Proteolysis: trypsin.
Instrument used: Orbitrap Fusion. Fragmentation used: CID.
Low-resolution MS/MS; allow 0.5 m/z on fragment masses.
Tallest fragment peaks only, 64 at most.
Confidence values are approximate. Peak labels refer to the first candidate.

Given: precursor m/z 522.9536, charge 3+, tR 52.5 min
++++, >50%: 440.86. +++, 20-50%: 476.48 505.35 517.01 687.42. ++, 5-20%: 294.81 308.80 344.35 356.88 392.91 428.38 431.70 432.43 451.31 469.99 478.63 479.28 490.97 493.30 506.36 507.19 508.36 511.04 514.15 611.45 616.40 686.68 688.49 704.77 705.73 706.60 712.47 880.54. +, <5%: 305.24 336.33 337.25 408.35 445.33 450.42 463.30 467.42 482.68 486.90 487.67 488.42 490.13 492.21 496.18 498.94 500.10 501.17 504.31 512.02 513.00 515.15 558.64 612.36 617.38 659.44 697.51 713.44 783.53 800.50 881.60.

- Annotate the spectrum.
  611.45 y2 +C(cam)K(tmtpro)
712.47 y3 +T
783.53 y4 +A
880.54 y5 +P
440.86 y5++
476.48 y6++ +A
479.28 b2 +(tmtpro)-SS
616.40 b3 +H
308.80 b3++
687.42 b4 +A
344.35 b4++
428.38 b6++ +PA
469.99 b7-H2O++
451.31 y1 or a2
517.01 precursor-H2O+++
612.36 y2 iso1
617.38 b3 iso1
688.49 b4 iso1
713.44 y3 iso1
881.60 y5 iso1

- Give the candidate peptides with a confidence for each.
  (tmtpro)-SSHAPATC(cam)K(tmtpro) (confidence 99%)

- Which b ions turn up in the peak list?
  b2, b3, b4 and b6.

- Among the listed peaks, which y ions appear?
  y2, y3, y4, y5 and y6.